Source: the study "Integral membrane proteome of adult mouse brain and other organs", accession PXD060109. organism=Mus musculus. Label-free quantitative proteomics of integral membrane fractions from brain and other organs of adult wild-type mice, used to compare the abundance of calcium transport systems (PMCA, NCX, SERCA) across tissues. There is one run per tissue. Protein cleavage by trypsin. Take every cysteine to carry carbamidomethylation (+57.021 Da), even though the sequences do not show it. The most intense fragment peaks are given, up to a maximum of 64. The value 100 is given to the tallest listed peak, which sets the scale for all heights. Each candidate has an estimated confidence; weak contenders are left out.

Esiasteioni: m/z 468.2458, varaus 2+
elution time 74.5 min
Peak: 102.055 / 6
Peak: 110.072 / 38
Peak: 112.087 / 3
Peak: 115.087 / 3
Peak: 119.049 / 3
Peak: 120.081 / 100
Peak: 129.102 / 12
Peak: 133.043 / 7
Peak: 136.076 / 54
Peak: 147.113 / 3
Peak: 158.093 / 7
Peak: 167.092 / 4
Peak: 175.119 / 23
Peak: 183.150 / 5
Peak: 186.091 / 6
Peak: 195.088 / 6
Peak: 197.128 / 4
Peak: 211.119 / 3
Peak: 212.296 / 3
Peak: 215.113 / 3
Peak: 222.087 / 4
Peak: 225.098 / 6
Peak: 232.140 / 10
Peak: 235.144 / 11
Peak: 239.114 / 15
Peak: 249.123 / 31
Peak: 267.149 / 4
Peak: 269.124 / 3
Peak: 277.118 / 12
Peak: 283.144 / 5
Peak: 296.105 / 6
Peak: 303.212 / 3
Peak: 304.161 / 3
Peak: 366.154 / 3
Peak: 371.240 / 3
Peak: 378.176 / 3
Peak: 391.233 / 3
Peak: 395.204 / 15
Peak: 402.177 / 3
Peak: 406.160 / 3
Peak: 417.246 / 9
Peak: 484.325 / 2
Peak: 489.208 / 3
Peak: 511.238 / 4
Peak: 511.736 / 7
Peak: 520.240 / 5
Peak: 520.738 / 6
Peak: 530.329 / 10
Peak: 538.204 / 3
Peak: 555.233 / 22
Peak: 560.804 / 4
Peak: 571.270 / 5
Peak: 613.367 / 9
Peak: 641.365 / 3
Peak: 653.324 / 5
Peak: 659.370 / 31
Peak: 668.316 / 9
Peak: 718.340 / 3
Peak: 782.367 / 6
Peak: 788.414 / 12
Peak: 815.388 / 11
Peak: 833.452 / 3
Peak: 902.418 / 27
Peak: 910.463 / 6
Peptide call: FELEIER
Assignment confidence: 0.45
Also possible: FEIEIER [0.45]; FEELIER [0.10]
Measured neutral mass: 934.477 Da
Fragment assignments, taking the likeliest candidate: immonium E = 102.06 | immonium R-NH3 = 112.09 | immonium F = 120.08 | y1-NH3 = 158.09 | y1 = 175.12 | a2 = 249.12 | b2 = 277.12 | y2 = 304.16 | y3 = 417.25 | y5-H2O = 641.37 | y5 = 659.37 | y6 = 788.41
Likely co-fragmented peptide: VYTHSFLCYGR (3+, m/z 468.22): y2 = 232.14 | y3 = 395.20 | y4 = 555.23 | y5 = 668.32 | y6 = 815.39 | y7 = 902.42